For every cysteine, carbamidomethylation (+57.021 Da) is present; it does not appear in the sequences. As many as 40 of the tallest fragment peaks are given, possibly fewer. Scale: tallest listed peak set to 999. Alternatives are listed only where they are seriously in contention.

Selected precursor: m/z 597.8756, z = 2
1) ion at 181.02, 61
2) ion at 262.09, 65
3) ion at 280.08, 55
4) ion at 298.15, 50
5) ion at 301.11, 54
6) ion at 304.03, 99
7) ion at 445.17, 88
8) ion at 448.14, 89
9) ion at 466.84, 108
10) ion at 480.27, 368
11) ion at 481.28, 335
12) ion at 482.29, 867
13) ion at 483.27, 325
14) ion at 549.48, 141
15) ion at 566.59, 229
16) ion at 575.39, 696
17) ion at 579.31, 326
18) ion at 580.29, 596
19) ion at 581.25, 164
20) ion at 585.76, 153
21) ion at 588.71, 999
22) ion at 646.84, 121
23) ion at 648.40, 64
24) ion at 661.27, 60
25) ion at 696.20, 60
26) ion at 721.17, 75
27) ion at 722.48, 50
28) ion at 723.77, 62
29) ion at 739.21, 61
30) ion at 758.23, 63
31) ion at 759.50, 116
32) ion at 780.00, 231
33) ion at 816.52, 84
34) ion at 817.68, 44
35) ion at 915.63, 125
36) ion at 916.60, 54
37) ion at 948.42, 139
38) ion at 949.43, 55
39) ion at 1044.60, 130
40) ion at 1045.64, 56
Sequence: GR[+6.0201]DIVVLGVEK[+4.0251] (almost certain)
Formula: C46[13C]6H89[2H]4N15O16
Calculated monoisotopic mass: 1193.7377 Da
Share of listed intensity explained: 27%
From protein: Proteasome subunit alpha type-7 (PSMA7, O14818)
Organism: Homo sapiens
Measured neutral mass: 1193.737 Da
Residues whose order the peaks leave open: G1-I4
Identified fragments: [(280.08, "y2 +EK[+4.0251]"), (549.48, "y5 +LGV"), (648.40, "y6 +V"), (448.14, "b4"), (759.50, "b7 +VVL"), (816.52, "b8 +G"), (915.63, "b9 +V"), (1044.60, "b10 +E"), (262.09, "y2-H2O"), (588.71, "p-H2O^2"), (817.68, "b8+i"), (916.60, "b9+i"), (1045.64, "b10+i")]

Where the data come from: The material is from Homo sapiens. Experimental condition: strain: Flp-In T-REx 293; material: cells; time: 3 h induction. The protease used was trypsin. Instrument = LTQ Orbitrap Elite. The fragment scans are low resolution (about ±0.5 m/z).